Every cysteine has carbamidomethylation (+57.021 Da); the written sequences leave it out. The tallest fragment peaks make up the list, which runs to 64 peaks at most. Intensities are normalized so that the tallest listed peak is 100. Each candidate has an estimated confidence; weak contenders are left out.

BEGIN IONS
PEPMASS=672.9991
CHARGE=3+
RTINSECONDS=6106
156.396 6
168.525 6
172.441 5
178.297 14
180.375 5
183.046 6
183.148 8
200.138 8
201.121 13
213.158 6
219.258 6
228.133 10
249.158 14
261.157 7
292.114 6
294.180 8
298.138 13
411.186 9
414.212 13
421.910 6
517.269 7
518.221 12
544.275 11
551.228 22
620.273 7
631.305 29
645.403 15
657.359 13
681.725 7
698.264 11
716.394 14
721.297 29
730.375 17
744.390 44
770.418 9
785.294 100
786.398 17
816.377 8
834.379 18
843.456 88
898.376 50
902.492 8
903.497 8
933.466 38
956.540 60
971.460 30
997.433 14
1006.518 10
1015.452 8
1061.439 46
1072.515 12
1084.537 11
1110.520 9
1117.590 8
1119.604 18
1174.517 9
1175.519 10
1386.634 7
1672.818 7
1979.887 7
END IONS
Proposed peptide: LPAGYEIVLYISM(ox)SDSDK (strong)
Elemental formula: C90H141N19O31S
Monoisotopic mass: 2015.9762 Da
Mass error: -0.3 ppm
Explained intensity: 59%
Measured neutral mass: 2015.975 Da
Residues the ladder does not order: L1-E6, S14-K18
Annotation:
785.294: y7
843.456: b8
956.540: b9
898.376: y8
1061.439: y9
744.390: b7
631.305: b6
721.297: y7-CH4SO
551.228: y5
834.379: y8-CH4SO
1119.604: b10
716.394: a7
201.121: internal IS
518.221: internal PAGYE
698.264: y6
1175.519: y10 isotope
1174.517: y10
1110.520: y10-CH4SO
183.148: a2
213.158: internal IV
Probably co-isolated: YHLPYPEAIFEISYFK (3+), giving y2 294.180, b3 414.212, y4 544.275, y5 657.359, y6 786.398, y7 933.466, b8 971.460, b9 1084.537, y9 1117.590

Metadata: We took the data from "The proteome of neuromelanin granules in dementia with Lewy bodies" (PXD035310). Organism(s): Homo sapiens. Enzymatic digestion was performed using trypsin. Which instrument and fragmentation? Orbitrap Fusion Lumos and HCD.